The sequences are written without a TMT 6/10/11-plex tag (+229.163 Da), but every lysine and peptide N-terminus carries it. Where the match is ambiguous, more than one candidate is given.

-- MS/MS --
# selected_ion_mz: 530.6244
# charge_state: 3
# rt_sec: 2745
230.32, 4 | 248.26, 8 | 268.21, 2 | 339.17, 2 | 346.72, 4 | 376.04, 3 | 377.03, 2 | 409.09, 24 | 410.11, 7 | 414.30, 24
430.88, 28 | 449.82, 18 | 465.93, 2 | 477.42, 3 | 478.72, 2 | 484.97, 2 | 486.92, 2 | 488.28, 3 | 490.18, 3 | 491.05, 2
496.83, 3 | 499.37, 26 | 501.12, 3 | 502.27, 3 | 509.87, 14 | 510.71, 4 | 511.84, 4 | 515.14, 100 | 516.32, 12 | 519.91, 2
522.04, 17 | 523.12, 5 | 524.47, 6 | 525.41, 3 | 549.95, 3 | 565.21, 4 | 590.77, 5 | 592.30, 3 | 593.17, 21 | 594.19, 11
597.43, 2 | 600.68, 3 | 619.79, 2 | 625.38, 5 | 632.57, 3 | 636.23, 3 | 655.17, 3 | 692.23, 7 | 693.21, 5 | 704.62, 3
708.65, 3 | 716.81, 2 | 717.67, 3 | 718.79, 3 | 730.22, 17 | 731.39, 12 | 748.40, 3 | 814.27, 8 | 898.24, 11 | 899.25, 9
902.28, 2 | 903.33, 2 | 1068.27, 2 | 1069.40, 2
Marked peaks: 409.09 -> y3 +PHR, 522.04 -> y4 +L, 593.17 -> y5 +A, 692.23 -> y6 +V, 430.88 -> y8²⁺ +PA, 488.28 -> y9²⁺ +D, 501.12 -> b3 +DGV, 730.22 -> b6 +GGD, 414.30 -> b7²⁺ +P, 898.24 -> b8 +A, 449.82 -> b8²⁺, 499.37 -> b9²⁺ +V, 410.11 -> y3 isotope, 523.12 -> y4 isotope
Suggested sequence: DGVGGDPAVALPHR
How sure: near certain, 99%
Lower-ranked matches: none
Modified residues: only the fixed ones
Elemental formula: C66[13C]4H113N20[15N]O21
Error: -0.7 ppm
Bond coverage: 8 of 13
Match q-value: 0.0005
Neutral mass: 1588.851 Da
Specificity: one end was not made by the enzyme
Order not fixed by the main ion series: D1-V3, P12-R14

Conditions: Sampled organism(s): Homo sapiens. The sample: strain: WM3918; material: melanoma cells; genotype: CRKL overexpression; extract: anti-V5 immunoprecipitation; multiplexed groups: V5-tagged CRKL bait (6 replicates) and untagged CRKL control (5 replicates). Digestion enzyme: trypsin. Spectra from Orbitrap Fusion Lumos, fragmentation method CID. Fragment m/z values are accurate only to about 0.5.